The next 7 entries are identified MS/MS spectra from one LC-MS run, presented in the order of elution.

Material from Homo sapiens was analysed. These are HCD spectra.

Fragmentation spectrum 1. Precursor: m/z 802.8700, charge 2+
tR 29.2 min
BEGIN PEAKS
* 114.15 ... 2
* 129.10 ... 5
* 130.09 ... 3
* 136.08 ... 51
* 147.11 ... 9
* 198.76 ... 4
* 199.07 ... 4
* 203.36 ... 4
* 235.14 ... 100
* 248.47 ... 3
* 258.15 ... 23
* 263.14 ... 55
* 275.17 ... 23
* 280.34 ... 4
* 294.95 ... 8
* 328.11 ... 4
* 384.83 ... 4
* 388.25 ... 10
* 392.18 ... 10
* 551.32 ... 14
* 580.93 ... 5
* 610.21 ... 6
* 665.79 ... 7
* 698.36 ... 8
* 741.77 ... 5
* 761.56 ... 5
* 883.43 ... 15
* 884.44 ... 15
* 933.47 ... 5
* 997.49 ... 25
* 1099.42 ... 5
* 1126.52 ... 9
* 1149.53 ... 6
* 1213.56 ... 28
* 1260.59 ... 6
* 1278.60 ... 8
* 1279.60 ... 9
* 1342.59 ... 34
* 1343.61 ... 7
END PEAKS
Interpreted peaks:
y1: 147.11
y2: 275.17
y3: 388.25
y4: 551.32
y5: 698.36
y7: 883.43
y8: 997.49
y9: 1126.52
y10: 1213.56
y11: 1342.59
b2: 263.14
b3: 392.18
y1-H2O: 129.10
y1-NH3: 130.09
y2-NH3: 258.15
y8-CH4SO: 933.47
y11-CH4SO: 1278.60
a2: 235.14
imm. Y: 136.08
y7 isotope: 884.44
y11-CH4SO isotope: 1279.60
Peptide: YVESENGQM(+15.99)YIQK 90%

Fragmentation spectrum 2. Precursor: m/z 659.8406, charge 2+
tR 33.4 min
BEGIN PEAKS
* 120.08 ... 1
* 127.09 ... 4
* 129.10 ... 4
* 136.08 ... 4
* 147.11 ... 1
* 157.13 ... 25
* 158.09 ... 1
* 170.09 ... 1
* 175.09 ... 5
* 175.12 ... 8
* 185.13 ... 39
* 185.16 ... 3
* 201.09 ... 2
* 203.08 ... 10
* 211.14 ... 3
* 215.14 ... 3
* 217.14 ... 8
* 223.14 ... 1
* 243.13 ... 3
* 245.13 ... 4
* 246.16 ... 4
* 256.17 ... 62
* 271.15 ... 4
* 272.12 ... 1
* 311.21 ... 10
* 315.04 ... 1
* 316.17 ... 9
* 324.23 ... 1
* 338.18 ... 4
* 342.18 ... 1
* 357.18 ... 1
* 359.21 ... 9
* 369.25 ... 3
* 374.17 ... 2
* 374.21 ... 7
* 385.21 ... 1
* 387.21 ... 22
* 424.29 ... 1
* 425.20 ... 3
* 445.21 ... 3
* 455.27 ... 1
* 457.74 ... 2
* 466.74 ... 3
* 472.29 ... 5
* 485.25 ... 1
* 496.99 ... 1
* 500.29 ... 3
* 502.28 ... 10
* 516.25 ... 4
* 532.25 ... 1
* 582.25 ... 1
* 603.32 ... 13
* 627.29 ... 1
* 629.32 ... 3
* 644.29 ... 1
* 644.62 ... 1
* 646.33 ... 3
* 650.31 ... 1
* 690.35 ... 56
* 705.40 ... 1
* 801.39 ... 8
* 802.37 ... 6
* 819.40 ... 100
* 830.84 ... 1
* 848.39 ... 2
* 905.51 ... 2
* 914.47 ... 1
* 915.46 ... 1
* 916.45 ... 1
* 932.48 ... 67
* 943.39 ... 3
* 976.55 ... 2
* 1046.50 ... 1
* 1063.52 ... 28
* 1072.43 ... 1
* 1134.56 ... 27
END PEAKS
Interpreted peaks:
y1: 175.12
y2: 246.16
y3: 374.21
y4: 502.28
y5: 603.32
y6: 690.35
y7: 819.40
y8: 932.48
y8++: 466.74
y9: 1063.52
y10: 1134.56
b2: 185.13
b3: 256.17
b4: 387.21
b5: 500.29
y1-NH3: 158.09
y4-NH3: 485.25
y7-H2O: 801.39
y7-NH3: 802.37
y8-H2O: 914.47
y8-H2O++: 457.74
y9-NH3: 1046.50
a2: 157.13
a4: 359.21
a5: 472.29
internal AM-CO: 175.09
internal AM: 203.08
internal IE-CO: 215.14
internal MI-CO: 217.14
internal IE: 243.13
internal MI: 245.13
internal LAM: 316.17
internal MIE: 374.17
internal AMIE: 445.21
Peptide: ALAMIESTQQAR 99%

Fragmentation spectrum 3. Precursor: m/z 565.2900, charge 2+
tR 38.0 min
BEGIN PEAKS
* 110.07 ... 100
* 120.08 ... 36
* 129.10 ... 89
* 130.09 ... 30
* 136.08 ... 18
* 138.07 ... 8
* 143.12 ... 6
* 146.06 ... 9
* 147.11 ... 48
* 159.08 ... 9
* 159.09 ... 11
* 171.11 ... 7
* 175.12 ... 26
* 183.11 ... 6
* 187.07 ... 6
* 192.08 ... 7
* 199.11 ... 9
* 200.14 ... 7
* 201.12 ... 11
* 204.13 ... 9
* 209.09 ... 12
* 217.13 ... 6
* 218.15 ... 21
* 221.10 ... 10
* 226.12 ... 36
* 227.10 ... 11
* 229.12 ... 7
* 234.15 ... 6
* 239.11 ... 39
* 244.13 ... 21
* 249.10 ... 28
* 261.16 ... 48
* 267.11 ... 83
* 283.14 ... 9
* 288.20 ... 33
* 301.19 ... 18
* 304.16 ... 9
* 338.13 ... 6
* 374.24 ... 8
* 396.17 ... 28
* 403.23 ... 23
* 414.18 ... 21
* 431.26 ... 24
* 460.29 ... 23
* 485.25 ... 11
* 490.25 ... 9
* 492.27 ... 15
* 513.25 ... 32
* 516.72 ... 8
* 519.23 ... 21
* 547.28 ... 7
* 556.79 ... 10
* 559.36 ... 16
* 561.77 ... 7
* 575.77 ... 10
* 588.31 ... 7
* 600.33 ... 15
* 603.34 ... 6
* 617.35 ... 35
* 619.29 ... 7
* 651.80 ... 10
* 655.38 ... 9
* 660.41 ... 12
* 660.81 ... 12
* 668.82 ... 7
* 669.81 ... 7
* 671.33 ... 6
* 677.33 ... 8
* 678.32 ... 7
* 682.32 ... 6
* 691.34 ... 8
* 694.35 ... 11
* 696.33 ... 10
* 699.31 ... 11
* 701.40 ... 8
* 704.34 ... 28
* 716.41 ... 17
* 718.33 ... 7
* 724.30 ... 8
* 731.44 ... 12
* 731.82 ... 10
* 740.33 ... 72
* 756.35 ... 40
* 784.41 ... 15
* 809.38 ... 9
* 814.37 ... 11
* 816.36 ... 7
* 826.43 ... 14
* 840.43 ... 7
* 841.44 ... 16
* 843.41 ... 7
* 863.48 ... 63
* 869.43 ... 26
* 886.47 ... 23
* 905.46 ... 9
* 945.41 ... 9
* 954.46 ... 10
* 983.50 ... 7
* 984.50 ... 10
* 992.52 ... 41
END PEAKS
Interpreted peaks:
y1: 147.11
y2: 261.16
y3: 374.24
y4: 431.26
y5: 617.35
y6: 716.41
y7: 863.48
y8: 992.52
b2: 267.11
b3: 414.18
b4: 513.25
b6: 756.35
b7: 869.43
y1-H2O: 129.10
y1-NH3: 130.09
y2-NH3: 244.13
b2-H2O: 249.10
b3-H2O: 396.17
a2: 239.11
a4: 485.25
a7: 841.44
internal GL-CO: 143.12
internal GL: 171.11
internal FVWG: 490.25
imm. H: 110.07
imm. F: 120.08
imm. W: 159.09
Peptide: HEFVWGLNK 99%

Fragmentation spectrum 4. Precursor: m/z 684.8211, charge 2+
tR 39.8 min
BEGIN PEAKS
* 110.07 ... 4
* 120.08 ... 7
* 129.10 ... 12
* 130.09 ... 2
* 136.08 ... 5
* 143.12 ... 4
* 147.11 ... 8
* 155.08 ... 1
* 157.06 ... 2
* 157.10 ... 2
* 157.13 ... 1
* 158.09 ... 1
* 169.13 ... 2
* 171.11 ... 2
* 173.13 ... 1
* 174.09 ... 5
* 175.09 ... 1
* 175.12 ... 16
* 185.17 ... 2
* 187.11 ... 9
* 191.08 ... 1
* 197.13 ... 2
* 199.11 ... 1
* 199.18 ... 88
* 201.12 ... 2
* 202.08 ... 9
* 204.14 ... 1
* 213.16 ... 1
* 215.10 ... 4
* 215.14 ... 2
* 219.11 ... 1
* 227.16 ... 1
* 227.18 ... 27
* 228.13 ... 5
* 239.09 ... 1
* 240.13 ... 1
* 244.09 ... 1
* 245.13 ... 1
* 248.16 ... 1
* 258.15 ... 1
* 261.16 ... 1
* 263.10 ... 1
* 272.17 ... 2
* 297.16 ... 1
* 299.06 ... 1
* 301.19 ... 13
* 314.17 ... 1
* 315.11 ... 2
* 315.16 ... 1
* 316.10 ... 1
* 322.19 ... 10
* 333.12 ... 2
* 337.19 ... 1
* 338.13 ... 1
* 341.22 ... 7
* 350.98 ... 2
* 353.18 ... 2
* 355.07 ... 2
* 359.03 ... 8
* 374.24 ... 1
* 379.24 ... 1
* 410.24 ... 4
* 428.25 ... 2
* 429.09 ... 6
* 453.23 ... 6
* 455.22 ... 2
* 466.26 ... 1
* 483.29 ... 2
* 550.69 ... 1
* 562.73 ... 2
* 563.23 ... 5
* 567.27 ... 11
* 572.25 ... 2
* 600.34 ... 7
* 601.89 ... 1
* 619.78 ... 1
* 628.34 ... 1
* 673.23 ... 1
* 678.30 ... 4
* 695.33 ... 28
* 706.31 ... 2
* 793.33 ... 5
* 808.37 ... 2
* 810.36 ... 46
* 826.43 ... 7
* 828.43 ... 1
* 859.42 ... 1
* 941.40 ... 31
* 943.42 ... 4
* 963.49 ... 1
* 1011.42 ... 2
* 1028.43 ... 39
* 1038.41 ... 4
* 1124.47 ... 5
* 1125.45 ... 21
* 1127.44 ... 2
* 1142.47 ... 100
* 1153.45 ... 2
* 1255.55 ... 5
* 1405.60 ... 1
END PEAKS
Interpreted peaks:
y1: 175.12
y2: 322.19
y3: 453.23
y4: 567.27
y5: 695.33
y6: 810.36
y7: 941.40
y8: 1028.43
y9: 1142.47
y10: 1255.55
b2: 227.18
b3: 341.22
b4: 428.25
y1-NH3: 158.09
y5-NH3: 678.30
y6-NH3: 793.33
y9-H2O: 1124.47
y9-NH3: 1125.45
y9-H2O++: 562.73
y9-NH3++: 563.23
y10-NH3++: 619.78
b4-H2O: 410.24
a2: 199.18
internal NS-CO: 174.09
internal NS: 202.08
internal IN: 228.13
internal DQ: 244.09
internal INS-H2O: 297.16
internal NSM-H2O: 315.11
internal INS: 315.16
internal NSM: 333.12
imm. F: 120.08
Peptide: LINSMDQNMFR 99%

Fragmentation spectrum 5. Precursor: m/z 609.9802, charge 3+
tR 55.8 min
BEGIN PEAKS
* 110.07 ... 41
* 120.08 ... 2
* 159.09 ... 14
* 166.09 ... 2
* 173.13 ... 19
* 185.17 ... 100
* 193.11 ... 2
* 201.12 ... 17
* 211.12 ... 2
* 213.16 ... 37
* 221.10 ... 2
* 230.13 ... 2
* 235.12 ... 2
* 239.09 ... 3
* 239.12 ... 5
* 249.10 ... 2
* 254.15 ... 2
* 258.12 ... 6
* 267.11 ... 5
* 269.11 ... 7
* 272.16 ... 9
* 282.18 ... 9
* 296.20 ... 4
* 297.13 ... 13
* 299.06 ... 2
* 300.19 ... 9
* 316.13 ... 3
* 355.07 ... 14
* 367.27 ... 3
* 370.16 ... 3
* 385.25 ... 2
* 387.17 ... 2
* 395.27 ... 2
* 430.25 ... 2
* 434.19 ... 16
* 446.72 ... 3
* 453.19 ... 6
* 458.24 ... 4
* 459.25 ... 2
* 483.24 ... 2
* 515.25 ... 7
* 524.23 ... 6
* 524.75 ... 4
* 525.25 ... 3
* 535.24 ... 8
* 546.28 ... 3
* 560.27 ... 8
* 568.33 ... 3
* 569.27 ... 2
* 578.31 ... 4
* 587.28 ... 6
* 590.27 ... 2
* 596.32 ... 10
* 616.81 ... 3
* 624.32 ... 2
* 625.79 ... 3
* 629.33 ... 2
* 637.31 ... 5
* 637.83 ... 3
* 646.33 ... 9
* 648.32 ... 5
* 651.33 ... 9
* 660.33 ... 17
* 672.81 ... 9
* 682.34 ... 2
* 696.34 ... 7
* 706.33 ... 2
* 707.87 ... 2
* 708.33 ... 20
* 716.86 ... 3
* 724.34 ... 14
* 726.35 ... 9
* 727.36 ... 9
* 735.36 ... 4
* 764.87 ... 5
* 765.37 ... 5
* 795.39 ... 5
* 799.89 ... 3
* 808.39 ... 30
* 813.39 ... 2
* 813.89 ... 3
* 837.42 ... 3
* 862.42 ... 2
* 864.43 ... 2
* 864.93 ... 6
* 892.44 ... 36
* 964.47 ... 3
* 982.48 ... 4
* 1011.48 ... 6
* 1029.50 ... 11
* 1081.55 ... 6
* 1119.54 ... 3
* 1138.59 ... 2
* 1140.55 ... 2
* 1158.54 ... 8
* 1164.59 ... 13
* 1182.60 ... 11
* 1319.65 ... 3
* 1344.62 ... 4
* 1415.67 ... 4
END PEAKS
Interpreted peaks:
y1: 166.09
y2: 297.13
y3: 434.19
y4: 535.24
y5: 648.32
y6: 795.39
y7: 892.44
y7++: 446.72
y8: 1029.50
y8++: 515.25
y9: 1158.54
y10: 1344.62
y10++: 672.81
y11: 1415.67
y11++: 708.33
y12++: 764.87
y13++: 808.39
y14++: 864.93
b2: 213.16
b3: 300.19
y8-H2O: 1011.48
b3-H2O: 282.18
b4-H2O: 395.27
a2: 185.17
internal LS-CO: 173.13
internal LS: 201.12
internal TH-CO: 211.12
internal TH-H2O: 221.10
internal AW-CO: 230.13
internal HP: 235.12
internal TH: 239.12
internal EH-H2O: 249.10
internal SLA-H2O: 254.15
internal AW: 258.12
internal EH: 267.11
internal HM: 269.11
internal SLA: 272.16
internal WE: 316.13
internal THM: 370.16
internal LSLA: 385.25
internal AWE: 387.17
internal WEH: 453.19
internal SLAW: 458.24
internal LTHM: 483.24
internal AWEH: 524.23
internal PFLTH: 596.32
internal PFLTHM: 727.36
imm. H: 110.07
imm. F: 120.08
imm. W: 159.09
y12++ isotope: 765.37
Peptide: VLSLAWEHPFLTHMF 99%

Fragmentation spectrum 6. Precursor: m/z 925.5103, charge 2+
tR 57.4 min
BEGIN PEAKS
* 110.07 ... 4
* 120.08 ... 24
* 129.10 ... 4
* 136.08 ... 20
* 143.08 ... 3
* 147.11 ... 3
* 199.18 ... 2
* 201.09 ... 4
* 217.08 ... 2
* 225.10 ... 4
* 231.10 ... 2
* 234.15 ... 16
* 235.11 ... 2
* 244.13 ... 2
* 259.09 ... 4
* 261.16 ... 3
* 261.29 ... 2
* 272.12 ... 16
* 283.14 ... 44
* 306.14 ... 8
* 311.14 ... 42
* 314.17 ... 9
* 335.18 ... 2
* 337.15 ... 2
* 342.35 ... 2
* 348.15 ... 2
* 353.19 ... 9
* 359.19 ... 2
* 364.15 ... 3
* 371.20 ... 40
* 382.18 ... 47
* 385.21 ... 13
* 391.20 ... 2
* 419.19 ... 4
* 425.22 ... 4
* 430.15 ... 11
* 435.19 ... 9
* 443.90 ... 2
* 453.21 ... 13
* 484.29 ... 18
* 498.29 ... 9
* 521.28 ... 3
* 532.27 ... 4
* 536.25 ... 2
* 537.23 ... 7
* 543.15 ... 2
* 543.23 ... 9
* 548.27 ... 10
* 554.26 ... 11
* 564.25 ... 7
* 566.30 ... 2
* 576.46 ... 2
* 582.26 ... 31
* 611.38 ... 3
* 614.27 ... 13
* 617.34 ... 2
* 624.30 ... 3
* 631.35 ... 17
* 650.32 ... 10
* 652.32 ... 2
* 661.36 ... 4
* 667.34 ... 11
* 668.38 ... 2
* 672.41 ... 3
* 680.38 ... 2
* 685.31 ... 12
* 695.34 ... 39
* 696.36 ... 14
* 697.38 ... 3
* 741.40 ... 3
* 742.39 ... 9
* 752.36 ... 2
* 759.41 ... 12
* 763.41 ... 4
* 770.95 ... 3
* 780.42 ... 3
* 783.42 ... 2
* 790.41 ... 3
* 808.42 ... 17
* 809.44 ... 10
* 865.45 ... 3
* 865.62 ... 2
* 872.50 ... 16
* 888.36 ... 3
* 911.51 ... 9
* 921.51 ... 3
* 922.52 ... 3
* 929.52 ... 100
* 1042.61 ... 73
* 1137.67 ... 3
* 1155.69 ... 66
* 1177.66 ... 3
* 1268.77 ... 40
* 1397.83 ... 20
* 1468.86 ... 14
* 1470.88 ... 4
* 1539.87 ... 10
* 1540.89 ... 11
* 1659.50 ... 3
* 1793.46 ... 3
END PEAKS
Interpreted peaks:
y1: 147.11
y2: 234.15
y3: 371.20
y4: 484.29
y5: 631.35
y6: 759.41
y7: 872.50
y8: 929.52
y9: 1042.61
y10: 1155.69
y11: 1268.77
y12: 1397.83
y13: 1468.86
b2: 311.14
b3: 382.18
b4: 453.21
b5: 582.26
b6: 695.34
b7: 808.42
b8: 921.51
y1-H2O: 129.10
y3-H2O: 353.19
y6-H2O: 741.40
y6-NH3: 742.39
y8-H2O: 911.51
y10-H2O: 1137.67
b5-H2O: 564.25
b7-H2O: 790.41
a2: 283.14
a4: 425.22
a5: 554.26
a6: 667.34
internal AA: 143.08
internal AE: 201.09
internal HS: 225.10
internal YA: 235.11
internal FL: 261.16
internal AAE: 272.12
internal YAA: 306.14
internal AEI: 314.17
internal AAEI: 385.21
internal YAAE: 435.19
imm. H: 110.07
imm. F: 120.08
imm. Y: 136.08
b8 isotope: 922.52
Peptide: FYAAEIILGLQFLHSK 99%

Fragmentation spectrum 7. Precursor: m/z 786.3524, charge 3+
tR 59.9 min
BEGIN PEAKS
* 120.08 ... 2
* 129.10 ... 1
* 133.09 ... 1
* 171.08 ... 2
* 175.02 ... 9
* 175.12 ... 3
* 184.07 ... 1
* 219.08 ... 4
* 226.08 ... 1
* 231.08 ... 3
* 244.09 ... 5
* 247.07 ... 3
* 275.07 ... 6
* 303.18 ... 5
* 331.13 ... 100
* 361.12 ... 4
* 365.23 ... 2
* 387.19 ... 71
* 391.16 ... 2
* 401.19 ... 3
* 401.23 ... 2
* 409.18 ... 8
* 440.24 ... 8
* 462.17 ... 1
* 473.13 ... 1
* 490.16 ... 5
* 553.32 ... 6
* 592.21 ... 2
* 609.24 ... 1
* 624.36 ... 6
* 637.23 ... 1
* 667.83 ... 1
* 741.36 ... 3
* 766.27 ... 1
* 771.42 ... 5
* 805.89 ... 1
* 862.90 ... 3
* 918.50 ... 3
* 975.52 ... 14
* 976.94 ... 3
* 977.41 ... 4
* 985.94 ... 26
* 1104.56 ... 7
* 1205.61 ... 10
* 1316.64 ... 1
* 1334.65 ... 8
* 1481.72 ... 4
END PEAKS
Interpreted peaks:
y1: 175.12
y2: 303.18
y3: 440.24
y4: 553.32
y5: 624.36
y6: 771.42
y7: 918.50
y8: 975.52
y9: 1104.56
y10: 1205.61
y11: 1334.65
y11++: 667.83
y12: 1481.72
y12++: 741.36
y13++: 805.89
y14++: 862.90
y16++: 985.94
y11-H2O: 1316.64
y16-H2O++: 976.94
internal DM-CO: 219.08
internal NE-H2O: 226.08
internal NE: 244.09
internal DM: 247.07
internal DMN: 361.12
internal NEF: 391.16
internal DMNE: 490.16
imm. F: 120.08
Peptide: (+42.01)-DTKDMNEFETEGFFALHQR 99%